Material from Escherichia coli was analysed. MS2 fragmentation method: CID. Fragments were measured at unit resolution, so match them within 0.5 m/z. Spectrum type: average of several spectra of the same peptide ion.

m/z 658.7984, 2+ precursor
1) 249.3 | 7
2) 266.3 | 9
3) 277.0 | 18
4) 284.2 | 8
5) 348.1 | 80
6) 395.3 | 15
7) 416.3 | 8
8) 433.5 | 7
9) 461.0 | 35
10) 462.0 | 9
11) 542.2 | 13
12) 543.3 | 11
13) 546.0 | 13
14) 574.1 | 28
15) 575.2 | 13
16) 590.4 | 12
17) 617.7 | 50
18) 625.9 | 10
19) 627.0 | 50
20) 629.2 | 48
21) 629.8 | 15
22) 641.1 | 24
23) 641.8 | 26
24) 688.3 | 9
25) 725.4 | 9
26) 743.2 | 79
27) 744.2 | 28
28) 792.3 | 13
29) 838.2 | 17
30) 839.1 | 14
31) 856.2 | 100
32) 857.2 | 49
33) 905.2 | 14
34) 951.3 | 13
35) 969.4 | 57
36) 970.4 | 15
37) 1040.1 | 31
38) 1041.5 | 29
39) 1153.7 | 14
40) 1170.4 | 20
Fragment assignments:
395.3: y3
542.2: y4
629.2: y5
743.2: y6
856.2: y7
969.4: y8
1040.1: y9
277.0: b2
348.1: b3
461.0: b4
574.1: b5
688.3: b6
1170.4: b10
951.3: y8-H2O
905.2: b8-NH3
249.3: a2
462.0: b4 13C
575.2: b5 13C
744.2: y6 13C
857.2: y7 13C
970.4: y8 13C
Putative peptide: M[Oxidation]EAIINSM[Oxidation]TM[Oxidation]K (0.99)
Mods: oxidation on M1, oxidation on M8 and oxidation on M10
Formula: C52H93N13O20S3
Calculated mass: 1315.5822 Da
Bonds covered: 8 of 10
Protein: Signal recognition particle protein (ffh, P0AGD7)
Residues: 376-386
Organism: Escherichia coli
Residues whose order the peaks leave open: M1-E2, T9-M10